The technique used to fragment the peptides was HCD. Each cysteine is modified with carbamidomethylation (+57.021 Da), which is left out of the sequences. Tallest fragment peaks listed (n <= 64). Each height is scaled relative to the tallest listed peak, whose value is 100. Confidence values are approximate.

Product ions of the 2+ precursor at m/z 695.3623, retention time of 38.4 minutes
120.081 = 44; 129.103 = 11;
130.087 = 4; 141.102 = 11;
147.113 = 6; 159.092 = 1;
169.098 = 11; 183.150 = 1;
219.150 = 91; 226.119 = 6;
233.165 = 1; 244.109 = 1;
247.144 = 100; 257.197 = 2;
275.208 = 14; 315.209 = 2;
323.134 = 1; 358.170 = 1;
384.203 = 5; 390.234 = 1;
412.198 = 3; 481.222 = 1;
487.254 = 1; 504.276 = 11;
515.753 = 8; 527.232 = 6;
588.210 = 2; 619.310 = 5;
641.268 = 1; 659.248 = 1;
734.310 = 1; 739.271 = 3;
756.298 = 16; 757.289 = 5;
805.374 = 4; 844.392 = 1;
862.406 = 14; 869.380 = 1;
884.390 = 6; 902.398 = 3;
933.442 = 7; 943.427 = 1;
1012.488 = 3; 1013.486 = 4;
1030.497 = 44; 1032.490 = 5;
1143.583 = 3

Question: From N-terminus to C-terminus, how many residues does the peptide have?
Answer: The peptide has 12 residues.

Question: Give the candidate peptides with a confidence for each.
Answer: {"VFIPAGWDNDKK": "high"}

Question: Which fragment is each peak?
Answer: b(2) (247.14) | a(2) (219.15) | y(9) (1030.50) | immonium F (120.08) | y(2) (275.21) | y(7) (862.41) | int(PA-CO) (141.10) | y(1)-H2O (129.10) | int(PA) (169.10) | y(4) (504.28) | y(9)^2 (515.75) | y(8) (933.44) | int(PAG) (226.12) | y(1) (147.11) | y(5) (619.31) | y(1)-NH3 (130.09) | y(10) (1143.58) | int(PAGW) (412.20) | y(9)-H2O (1012.49) | y(2)-H2O (257.20) | int(PAGWDN) (641.27) | immonium W (159.09) | int(GW) (244.11) | y(7)-H2O (844.39) | int(NDK) (358.17) | y(4)-NH3 (487.25) | y(3) (390.23)

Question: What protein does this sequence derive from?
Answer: Cytoplasmic dynein 1 light intermediate chain 1 (DYNC1LI1, Q9Y6G9), residues 321 to 332.

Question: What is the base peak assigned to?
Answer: mz=247.144; ion=b(2); description=the first 2 residues (VF), charge 1+